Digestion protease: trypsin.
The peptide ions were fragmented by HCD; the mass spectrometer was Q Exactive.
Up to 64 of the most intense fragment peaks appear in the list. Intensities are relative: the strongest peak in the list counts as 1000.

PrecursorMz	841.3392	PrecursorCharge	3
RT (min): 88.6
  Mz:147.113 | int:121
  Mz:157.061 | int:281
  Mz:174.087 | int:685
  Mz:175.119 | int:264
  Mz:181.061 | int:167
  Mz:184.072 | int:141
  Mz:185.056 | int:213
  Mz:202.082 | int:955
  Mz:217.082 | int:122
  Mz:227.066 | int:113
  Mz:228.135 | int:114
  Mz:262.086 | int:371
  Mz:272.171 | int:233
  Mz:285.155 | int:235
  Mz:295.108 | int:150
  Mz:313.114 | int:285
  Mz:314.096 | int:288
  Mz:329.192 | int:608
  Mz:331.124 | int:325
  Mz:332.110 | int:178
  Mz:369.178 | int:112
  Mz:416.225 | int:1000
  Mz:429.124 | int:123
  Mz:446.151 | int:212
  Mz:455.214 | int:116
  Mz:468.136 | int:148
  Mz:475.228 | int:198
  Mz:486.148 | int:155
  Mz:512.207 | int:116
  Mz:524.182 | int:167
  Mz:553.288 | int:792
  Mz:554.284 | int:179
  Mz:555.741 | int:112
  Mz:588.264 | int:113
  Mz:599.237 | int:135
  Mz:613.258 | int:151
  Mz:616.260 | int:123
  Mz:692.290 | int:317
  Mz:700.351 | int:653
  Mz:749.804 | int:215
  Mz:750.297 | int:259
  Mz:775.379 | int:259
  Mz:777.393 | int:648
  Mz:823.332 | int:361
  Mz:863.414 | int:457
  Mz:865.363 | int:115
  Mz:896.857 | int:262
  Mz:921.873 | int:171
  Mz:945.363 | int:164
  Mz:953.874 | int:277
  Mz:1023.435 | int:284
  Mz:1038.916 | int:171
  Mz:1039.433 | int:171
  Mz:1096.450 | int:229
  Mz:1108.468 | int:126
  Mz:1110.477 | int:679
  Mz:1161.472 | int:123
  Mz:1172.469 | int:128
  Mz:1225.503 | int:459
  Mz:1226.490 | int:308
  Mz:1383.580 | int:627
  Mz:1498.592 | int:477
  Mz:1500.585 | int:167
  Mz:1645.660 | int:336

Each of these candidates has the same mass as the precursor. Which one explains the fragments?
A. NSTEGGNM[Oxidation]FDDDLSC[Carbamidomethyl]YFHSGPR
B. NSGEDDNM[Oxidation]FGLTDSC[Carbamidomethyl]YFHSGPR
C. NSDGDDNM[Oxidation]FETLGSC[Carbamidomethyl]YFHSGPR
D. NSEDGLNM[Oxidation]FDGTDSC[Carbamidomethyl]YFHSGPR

D. b and y ions with a match: 11 for A, 13 for B, 11 for C and 26 for D.

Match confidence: almost certain
Fragment assignments:
174.087 a2
175.119 y1
184.072 b2-H2O
185.056 b2-NH3
202.082 b2
217.082 internal-SE
228.135 internal-LN
262.086 internal-NM[Oxidation]
272.171 y2
285.155 internal-GLN
295.108 internal-M[Oxidation]F
313.114 b3-H2O
314.096 b3-NH3
329.192 y3
331.124 b3
332.110 internal-SED
416.225 y4
429.124 b4-NH3
446.151 b4
486.148 b5-NH3
524.182 internal-NM[Oxidation]FD
553.288 y5
555.741 y9^2
588.264 a6
599.237 b6-NH3
613.258 y10^2
616.260 b6
692.290 y12^2
700.351 y6
749.804 y13^2
823.332 y14^2
863.414 y7
896.857 y15^2
921.873 y16-CH4SO^2
945.363 y16-NH3^2
953.874 y16^2
1023.435 y8
1038.916 y18^2
1096.450 y19^2
1110.477 y9
1225.503 y10
1383.580 y12
1498.592 y13
1645.660 y14